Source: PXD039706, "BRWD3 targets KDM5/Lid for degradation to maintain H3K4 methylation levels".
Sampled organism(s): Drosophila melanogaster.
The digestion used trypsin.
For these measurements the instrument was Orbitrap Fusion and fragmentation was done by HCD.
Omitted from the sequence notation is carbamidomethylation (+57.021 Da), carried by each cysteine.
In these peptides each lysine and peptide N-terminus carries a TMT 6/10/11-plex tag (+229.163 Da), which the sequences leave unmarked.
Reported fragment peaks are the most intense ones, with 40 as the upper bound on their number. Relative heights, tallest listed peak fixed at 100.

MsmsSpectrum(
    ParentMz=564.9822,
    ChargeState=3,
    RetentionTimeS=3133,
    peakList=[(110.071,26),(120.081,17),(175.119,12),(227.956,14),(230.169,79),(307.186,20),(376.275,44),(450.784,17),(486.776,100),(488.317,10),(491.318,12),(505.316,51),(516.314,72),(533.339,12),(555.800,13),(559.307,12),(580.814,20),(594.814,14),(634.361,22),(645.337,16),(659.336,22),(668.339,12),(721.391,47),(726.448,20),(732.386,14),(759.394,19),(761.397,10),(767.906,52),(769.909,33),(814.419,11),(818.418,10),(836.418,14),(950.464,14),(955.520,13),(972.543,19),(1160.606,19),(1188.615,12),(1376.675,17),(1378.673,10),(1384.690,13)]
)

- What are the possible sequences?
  {"FRPLNDSEEK": "99%"}

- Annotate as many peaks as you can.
  376.275 (y1); 505.316 (y2); 634.361 (y3); 721.391 (y4); 836.418 (y5); 950.464 (y6); 1160.606 (y8); 533.339 (b2); 972.543 (b6); 486.776 (b6^2+); 1188.615 (b8); 594.814 (b8^2+); 659.336 (b9^2+); 818.418 (y5-H2O); 516.314 (b2-NH3); 307.186 (b3-NH3^2+); 726.448 (b4-NH3); 955.520 (b6-NH3); 559.307 (precursor-NH3^3+); 120.081 (imm F); 230.169 (tag ion)